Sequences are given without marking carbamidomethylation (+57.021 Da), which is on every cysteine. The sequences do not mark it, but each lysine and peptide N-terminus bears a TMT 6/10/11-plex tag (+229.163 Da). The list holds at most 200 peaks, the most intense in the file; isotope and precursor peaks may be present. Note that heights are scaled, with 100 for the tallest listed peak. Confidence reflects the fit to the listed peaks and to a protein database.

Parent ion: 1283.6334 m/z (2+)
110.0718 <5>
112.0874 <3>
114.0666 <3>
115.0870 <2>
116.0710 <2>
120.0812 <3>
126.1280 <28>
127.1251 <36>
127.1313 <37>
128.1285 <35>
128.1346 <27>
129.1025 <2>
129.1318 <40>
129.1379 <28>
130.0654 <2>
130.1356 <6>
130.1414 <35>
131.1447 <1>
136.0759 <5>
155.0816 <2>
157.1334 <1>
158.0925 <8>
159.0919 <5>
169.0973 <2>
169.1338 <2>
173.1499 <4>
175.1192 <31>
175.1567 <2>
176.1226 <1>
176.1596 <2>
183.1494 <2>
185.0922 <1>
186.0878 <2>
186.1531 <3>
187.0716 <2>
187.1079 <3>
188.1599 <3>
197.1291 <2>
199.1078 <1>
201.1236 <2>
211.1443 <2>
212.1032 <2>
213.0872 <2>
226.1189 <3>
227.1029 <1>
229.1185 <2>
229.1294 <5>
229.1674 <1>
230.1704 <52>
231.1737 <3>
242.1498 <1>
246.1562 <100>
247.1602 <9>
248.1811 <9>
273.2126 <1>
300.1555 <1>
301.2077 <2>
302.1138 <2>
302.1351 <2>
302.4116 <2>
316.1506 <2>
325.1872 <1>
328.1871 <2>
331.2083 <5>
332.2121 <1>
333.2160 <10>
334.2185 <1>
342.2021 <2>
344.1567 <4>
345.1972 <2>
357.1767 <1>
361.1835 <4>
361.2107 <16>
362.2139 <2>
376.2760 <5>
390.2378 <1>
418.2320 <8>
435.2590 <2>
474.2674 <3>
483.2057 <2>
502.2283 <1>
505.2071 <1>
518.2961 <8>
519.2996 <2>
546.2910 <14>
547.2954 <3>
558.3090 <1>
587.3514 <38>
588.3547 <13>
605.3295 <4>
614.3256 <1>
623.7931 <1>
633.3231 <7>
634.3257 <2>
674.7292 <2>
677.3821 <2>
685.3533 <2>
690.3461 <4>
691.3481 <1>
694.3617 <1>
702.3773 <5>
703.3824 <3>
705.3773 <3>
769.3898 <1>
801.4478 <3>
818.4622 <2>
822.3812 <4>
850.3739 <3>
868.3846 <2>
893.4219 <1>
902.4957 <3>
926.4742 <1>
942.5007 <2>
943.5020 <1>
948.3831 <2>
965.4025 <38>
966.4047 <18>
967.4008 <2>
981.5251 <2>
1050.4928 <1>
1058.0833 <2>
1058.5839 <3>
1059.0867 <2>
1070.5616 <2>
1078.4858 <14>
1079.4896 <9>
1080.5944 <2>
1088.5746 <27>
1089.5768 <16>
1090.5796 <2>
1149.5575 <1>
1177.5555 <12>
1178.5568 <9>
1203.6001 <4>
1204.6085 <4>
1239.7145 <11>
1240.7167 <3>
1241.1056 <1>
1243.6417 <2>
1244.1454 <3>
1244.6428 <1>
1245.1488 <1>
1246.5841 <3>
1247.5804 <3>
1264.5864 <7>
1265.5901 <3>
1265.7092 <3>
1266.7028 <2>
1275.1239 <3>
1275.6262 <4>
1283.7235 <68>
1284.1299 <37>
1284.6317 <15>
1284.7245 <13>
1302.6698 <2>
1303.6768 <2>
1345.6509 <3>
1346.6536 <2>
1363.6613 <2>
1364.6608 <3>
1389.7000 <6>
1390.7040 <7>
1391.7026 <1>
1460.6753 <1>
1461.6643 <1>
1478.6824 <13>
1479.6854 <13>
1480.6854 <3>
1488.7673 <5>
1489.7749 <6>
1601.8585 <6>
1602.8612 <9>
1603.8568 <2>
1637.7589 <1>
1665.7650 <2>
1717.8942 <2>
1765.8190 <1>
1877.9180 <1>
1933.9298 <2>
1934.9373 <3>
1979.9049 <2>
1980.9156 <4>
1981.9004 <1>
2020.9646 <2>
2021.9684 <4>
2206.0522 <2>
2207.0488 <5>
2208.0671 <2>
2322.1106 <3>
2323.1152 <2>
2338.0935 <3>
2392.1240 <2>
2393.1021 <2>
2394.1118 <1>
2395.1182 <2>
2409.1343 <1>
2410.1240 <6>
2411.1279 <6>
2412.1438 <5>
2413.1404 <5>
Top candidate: MGQSGCDIVSVDWTVDLLDAR [99%]
Modified residues: only the fixed ones
Elemental formula: C106[13C]4H177N28[15N]O37S2
Matched intensity: 74%
Bond coverage: 20 of 20
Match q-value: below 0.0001
Protein match: Uroporphyrinogen decarboxylase (hemE, P16891)
Location: 258-278
Protein's organism: Synechococcus elongatus
Neutral mass: 2565.252 Da
Stretches of unproven order: none
Ion assignments:
  175.1192 y1+ +R
  246.1562 y2+ +A
  361.1835 y3+ +D
  474.2674 y4+ +L
  587.3514 y5+ +L
  702.3773 y6+ +D
  801.4478 y7+ +V
  902.4957 y8+ +T
  1088.5746 y9+ +W
  1203.6001 y10+ +D
  1302.6698 y11+ +V
  1389.7000 y12+ +S
  1488.7673 y13+ +V
  1601.8585 y14+ +I
  1933.9298 y17+ +GCD
  2020.9646 y18+ +S
  361.2107 b1+ +M
  418.2320 b2+ +G
  546.2910 b3+ +Q
  633.3231 b4+ +S
  690.3461 b5+ +G
  850.3739 b6+ +C
  965.4025 b7+ +D
  1078.4858 b8+ +I
  1177.5555 b9+ +V
  1264.5864 b10+ +S
  1363.6613 b11+ +V
  1478.6824 b12+ +D
  1765.8190 b14+ +WT
  1979.9049 b16+ +VD
  2392.1240 b20+
  158.0925 y1-NH3+
  229.1294 y2-NH3+
  344.1567 y3-NH3+
  685.3533 y6-NH3+
  1070.5616 y9-H2O+
  948.3831 b7-NH3+
  1246.5841 b10-H2O+
  1345.6509 b11-H2O+
  1460.6753 b12-H2O+
  333.2160 a1+
  390.2378 a2+
  518.2961 a3+
  605.3295 a4+
  822.3812 a6+
  1050.4928 a8+
  1149.5575 a9+
  1275.1239 parent-NH3++
  169.0973 int VS-H2O
  186.0878 int GQ
  187.0716 int DA
  187.1079 int VS
  201.1236 int TV
  229.1185 int DI
  300.1555 int LDA
  302.1138 int DW
  302.1351 int SVD
  316.1506 int TVD
  328.1871 int DIV
  342.2021 int DLL
  502.2283 int VDWT
  112.0874 immonium R-NH3
  159.0919 immonium W
  230.1704 cleaved tag
  126.1280 reporter
  127.1251 reporter
  127.1313 reporter
  128.1285 reporter
  128.1346 reporter
  129.1318 reporter
  129.1379 reporter
  130.1356 reporter
  130.1414 reporter
  131.1447 reporter
  176.1226 y1+ 13C
  231.1737 cleaved tag 13C
  247.1602 y2+ 13C
  334.2185 a1+ 13C
  362.2139 b1+ 13C
  519.2996 a3+ 13C
  547.2954 b3+ 13C
  588.3547 y5+ 13C
  634.3257 b4+ 13C
  691.3481 b5+ 13C
  703.3824 y6+ 13C
  966.4047 b7+ 13C
  967.4008 b7+ 13C2
  1079.4896 b8+ 13C
  1089.5768 y9+ 13C
  1090.5796 y9+ 13C2
  1178.5568 b9+ 13C
  1204.6085 y10+ 13C
  1247.5804 b10-H2O+ 13C
  1265.5901 b10+ 13C
  1275.6262 parent-NH3++ 13C
  1303.6768 y11+ 13C
  1346.6536 b11-H2O+ 13C
  1364.6608 b11+ 13C
  1390.7040 y12+ 13C
  1391.7026 y12+ 13C2
  1479.6854 b12+ 13C
  1480.6854 b12+ 13C2
  1489.7749 y13+ 13C
  1602.8612 y14+ 13C
  1603.8568 y14+ 13C2
  1934.9373 y17+ 13C
  1980.9156 b16+ 13C
  2021.9684 y18+ 13C

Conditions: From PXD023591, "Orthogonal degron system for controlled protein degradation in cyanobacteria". The sample is from Synechococcus elongatus PCC 7942 = FACHB-805. Recorded for this sample: strain: PCC 7942; method: TMT labelling, nanoLC-MS/MS Q Exactive HF-X, HCD DDA; mixed conditions: uninduced, 2 h induced, 4 h induced degron system (3 replicates each). The enzyme used for digestion was trypsin.